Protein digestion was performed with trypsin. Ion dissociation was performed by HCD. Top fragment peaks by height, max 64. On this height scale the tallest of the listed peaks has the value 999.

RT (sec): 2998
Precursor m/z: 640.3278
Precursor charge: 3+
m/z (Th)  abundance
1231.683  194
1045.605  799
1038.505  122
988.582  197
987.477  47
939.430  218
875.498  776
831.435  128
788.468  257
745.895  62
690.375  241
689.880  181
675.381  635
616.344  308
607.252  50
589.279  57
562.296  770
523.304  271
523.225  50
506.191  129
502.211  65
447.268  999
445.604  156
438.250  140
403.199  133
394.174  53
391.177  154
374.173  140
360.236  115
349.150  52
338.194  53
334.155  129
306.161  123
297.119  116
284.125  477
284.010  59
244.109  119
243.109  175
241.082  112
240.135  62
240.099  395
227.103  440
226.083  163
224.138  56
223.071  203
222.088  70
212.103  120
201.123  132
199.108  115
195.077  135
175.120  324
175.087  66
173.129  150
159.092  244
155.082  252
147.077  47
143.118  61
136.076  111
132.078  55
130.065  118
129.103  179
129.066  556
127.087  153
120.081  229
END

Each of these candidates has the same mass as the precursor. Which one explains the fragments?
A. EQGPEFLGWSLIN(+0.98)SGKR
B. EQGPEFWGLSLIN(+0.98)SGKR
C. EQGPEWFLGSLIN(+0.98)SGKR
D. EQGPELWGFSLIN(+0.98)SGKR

EQGPEFWGLSLIN(+0.98)SGKR, option B. Per candidate, the matched b and y ions number 14 for A, 17 for B, 14 for C and 12 for D.

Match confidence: confident, 99%
Annotation: 447.27: y4; 1045.61: y10; 875.50: y8; 562.30: y5; 675.38: y6; 284.13: internal GPE; 227.10: internal PE; 240.10: b2-H2O; 175.12: y1; 616.34: y11 2+; 523.30: y10 2+; 788.47: y7; 155.08: internal GP; 159.09: imm. W; 120.08: imm. F; 988.58: y9; 1231.68: y11; 689.88: y12 2+; 391.18: internal FWG; 127.09: internal GP-CO; 173.13: internal LS-CO; 374.17: internal PEF; 438.25: y8 2+; 201.12: internal LS; 334.16: internal FW; 831.44: y15 2+; 306.16: internal FW-CO; 244.11: internal WG; 297.12: b3-H2O; 199.11: internal PE-CO; 360.24: y3; 241.08: b2-NH3; 745.90: y13-NH3 2+; 224.14: y4 2+; 338.19: y6 2+; 394.17: b4-H2O